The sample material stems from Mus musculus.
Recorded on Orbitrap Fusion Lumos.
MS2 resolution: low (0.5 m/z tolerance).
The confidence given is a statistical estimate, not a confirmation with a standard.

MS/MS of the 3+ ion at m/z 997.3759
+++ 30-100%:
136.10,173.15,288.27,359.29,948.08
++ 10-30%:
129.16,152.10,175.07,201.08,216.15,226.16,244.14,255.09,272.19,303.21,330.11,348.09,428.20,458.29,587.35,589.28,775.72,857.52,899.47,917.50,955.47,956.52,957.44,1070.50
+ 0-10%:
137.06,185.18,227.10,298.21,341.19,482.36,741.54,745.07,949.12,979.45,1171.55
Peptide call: unknown
Precursor neutral mass: 2989.106 Da